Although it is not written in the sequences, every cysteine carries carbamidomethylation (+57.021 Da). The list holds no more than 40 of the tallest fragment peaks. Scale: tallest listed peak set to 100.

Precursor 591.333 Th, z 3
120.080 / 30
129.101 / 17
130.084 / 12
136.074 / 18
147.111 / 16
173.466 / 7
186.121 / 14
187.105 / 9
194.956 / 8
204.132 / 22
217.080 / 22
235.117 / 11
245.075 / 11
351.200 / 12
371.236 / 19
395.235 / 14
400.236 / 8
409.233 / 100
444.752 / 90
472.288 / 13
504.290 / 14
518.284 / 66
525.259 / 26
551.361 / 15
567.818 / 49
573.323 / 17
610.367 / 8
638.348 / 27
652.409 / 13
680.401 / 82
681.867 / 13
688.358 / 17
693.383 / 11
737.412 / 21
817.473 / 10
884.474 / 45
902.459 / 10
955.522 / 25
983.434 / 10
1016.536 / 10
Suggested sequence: RPLLAEHAFVISSFGK
Confidence: 99%
PTMs: none
Calculated mass: 1770.9781 Da
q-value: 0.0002
Residues the ladder does not order: R1-A5
Marked peaks:
mz,ion
120.080,imm. F
129.101,y1-H2O
130.084,y1-NH3
147.111,y1
186.121,y2-H2O
187.105,y2-NH3
204.132,y2
351.200,y3
409.233,b7^2+
444.752,b8^2+
518.284,b9^2+
525.259,y5
551.361,b5
567.818,b10^2+
638.348,y6
652.409,a6
680.401,b6
737.412,y7
884.474,y8
955.522,y9

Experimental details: Digestion was done with trypsin. Which instrument and fragmentation? Orbitrap Exploris 480 and HCD.